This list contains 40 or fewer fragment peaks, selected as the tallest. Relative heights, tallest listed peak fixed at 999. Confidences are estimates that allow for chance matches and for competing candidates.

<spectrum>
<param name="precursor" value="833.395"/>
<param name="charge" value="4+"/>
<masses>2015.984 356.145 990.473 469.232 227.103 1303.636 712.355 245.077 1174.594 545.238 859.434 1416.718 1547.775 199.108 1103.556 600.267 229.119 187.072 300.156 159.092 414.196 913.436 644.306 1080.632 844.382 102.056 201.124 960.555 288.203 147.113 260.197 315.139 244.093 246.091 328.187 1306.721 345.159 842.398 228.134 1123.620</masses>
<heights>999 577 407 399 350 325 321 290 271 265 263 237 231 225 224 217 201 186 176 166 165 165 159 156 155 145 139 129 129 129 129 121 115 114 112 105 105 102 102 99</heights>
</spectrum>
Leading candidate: DAINMVEAGADEVPEEIMLEAIMFGHEEIK
How sure: near certain, 99%
Elemental formula: C144H228N34O50S3 | Share of listed intensity explained: 83% | From protein: Polyribonucleotide nucleotidyltransferase (pnp, P50849) | Residues: 184-213 | Protein's organism: Bacillus subtilis | Measured neutral mass: 3329.551 Da | Order not fixed by the main ion series: D1-A2, E7-A8, G9-V13, P14-I17, F24-E28
Assignments: 2015.984 y17 | 356.145 PEE internal | 990.473 y8 | 469.232 PEEI internal | 227.103 PE internal | 1303.636 y11 | 245.077 DE internal | 1174.594 y10 | 545.238 b5 | 859.434 y7 | 1416.718 y12 | 1547.775 y13 | 199.108 PE-CO internal | 1103.556 y9 | 600.267 PEEIM internal | 229.119 VE internal | 187.072 b2 | 300.156 b3 | 414.196 b4 | 644.306 b6 | 844.382 b8 | 102.056 imm. E | 201.124 VE-CO internal | 147.113 y1 | 260.197 y2 | 244.093 GAD internal | 246.091 NM internal | 345.159 NMV internal | 842.398 y7-NH3 | 228.134 IN internal

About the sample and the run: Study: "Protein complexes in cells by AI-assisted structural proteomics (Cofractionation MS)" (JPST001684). Derived from Bacillus subtilis subsp. subtilis str. 168. Sample details: strain: 168. Proteins were digested with trypsin. Measured on Q Exactive.